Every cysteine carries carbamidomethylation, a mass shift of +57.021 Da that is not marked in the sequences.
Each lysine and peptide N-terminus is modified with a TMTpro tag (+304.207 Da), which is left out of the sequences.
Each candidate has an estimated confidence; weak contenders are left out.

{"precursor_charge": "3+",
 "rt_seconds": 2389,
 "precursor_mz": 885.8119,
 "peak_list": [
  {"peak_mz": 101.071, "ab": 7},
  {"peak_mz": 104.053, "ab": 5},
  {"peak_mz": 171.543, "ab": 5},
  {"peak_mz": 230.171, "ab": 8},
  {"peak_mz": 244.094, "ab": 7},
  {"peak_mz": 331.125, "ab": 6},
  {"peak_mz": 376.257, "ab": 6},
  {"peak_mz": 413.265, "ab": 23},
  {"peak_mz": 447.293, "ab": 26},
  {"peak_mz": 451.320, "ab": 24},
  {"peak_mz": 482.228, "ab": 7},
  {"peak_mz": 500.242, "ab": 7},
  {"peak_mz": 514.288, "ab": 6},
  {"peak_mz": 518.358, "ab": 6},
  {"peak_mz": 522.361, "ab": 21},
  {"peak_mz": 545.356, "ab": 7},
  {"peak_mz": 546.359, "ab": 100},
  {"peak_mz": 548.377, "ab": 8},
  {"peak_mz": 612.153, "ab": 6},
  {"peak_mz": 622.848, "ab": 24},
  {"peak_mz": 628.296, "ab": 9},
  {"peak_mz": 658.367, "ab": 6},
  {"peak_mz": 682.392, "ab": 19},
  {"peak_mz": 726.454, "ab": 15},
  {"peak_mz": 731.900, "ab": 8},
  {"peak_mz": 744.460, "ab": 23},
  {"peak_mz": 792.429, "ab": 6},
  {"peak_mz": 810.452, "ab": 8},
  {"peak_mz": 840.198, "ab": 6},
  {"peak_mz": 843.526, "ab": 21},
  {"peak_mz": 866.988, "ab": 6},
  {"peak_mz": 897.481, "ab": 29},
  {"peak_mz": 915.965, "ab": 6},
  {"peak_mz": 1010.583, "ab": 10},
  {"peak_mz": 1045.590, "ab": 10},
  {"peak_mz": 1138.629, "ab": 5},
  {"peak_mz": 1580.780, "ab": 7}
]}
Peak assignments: y1 +K = 451.320, y2 +A = 522.361, y3 +C = 682.392, y4 +Q = 810.452, y5 +S = 897.481, y6 +L = 1010.583, y7 +Q = 1138.629, b1 +A = 376.257, b2 +A = 447.293, b3 +V = 546.359, b5 +PT = 744.460, b6 +V = 843.526, b8 +SD = 1045.590, b5-H2O = 726.454, a3 = 518.358, int DQ = 244.094, int SDQ = 331.125, int PTVSDQ = 628.296, immonium Q = 101.071, immonium M = 104.053
ID: AAVPTVSDQAAAMQLSQCAK
Certainty: 99%
Mods: only the fixed ones
Theoretical neutral mass: 2654.4017 Da
Precursor error: +4.6 ppm
Cleavages seen: 13 of 19
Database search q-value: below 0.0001
From protein: Talin-2 (Tln2, Q71LX4)
Residues: 1009-1028
Neutral mass: 2654.414 Da
Stretches of unproven order: P4-T5, S7-D8, Q9-M13

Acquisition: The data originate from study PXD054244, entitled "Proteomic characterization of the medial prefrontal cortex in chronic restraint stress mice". Source organism: Mus musculus. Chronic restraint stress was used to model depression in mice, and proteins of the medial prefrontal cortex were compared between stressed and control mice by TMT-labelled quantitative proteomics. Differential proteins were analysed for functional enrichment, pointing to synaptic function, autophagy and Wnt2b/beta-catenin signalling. Recorded for this sample: material: medial prefrontal cortex. Digestion of the proteins employed trypsin. The instrument was Orbitrap Fusion Lumos.